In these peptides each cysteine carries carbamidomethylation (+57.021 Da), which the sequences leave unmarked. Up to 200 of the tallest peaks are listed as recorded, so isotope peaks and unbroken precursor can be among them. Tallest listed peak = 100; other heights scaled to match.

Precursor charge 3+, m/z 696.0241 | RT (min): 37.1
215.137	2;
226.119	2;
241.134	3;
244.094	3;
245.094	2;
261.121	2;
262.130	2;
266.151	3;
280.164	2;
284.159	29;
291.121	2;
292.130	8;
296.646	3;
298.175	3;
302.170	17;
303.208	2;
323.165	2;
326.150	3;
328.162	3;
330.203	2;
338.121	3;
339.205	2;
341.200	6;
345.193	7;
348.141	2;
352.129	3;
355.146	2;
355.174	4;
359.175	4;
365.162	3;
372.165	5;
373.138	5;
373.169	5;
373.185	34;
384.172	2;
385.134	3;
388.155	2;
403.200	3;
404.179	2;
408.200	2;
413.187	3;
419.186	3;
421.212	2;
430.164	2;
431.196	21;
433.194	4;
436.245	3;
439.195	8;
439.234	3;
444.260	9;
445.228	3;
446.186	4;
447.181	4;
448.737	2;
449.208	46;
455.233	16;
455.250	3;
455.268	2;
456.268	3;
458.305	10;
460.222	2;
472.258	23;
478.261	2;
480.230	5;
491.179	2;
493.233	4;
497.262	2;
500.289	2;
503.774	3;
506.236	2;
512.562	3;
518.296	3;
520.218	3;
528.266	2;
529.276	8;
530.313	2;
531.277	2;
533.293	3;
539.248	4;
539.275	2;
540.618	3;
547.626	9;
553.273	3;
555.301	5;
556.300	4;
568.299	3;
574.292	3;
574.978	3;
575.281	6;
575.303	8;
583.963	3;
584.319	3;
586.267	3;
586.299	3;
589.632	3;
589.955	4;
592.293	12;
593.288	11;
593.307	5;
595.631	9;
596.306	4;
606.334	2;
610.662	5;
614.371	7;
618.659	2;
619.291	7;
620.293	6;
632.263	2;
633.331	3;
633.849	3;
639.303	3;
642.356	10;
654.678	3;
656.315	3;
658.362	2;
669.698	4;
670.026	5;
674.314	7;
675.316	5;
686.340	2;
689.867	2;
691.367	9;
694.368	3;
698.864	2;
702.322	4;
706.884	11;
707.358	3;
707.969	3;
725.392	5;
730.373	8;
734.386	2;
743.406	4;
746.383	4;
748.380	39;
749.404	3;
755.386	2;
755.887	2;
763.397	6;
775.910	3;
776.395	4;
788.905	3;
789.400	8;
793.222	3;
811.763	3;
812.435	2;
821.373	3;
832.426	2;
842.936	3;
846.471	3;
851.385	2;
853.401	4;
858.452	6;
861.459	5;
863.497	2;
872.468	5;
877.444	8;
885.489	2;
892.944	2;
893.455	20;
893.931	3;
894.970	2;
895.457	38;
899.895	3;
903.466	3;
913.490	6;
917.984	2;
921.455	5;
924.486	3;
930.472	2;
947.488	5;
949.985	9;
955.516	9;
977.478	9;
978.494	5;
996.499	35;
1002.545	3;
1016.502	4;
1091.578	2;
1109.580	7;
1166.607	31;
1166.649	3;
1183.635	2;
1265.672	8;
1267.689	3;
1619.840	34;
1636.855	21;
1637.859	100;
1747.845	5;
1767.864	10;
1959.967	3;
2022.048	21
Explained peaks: int(TI) at 215.137; int(PQ) at 226.119; int(M[+15.9949]P) at 245.094; b3-H2O at 284.159; y5^2+ at 296.646; b3 at 302.170; y3 at 341.200; int(PQF) at 373.185; int(GVHN) at 408.200; a4 at 421.212; b4-H2O at 431.196; int(HNGH) at 446.186; b4 at 449.208; y4 at 455.233; int(PQFV) at 472.258; int(PQFVG) at 529.276; y10^2+ at 555.301; y11-NH3^2+ at 575.303; y5 at 592.293; y16^3+ at 595.631; y12^2+ at 633.331; b6-H2O at 656.315; b6 at 674.314; b6 iso1 at 675.316; y6 at 691.367; y13^2+ at 706.884; y7 at 748.380; b7 at 821.373; y16^2+ at 892.944; y8 at 895.457; b9 at 977.478; y9-H2O at 978.494; y9 at 996.499; y10-H2O at 1091.578; y10 at 1109.580; y11 at 1166.607; y12 at 1265.672; y15-H2O at 1619.840; y15 at 1637.859; y16-NH3 at 1767.864
Peptide: STIM[+15.9949]PQFVGLTFGVHNGHK
Certainty: firm, 99%
Modifications: oxidation on M4
Molecular formula: C94H144N26O26S
Monoisotopic mass: 2085.0466 Da
Explained intensity: 50%
Bonds covered: 13 of 18
From protein: Small ribosomal subunit protein uS19 (rpsS, B8H4D8)
Location: 38-56
Taxon: Caulobacter vibrioides
Precursor neutral mass: 2085.050 Da

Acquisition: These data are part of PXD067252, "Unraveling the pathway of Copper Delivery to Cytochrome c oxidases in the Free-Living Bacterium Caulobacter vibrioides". Sample source (organism): Caulobacter vibrioides NA1000. Experimental condition: strain: NA1000; material: whole cells. The enzyme used for digestion was trypsin. The instrument used was timsTOF Pro.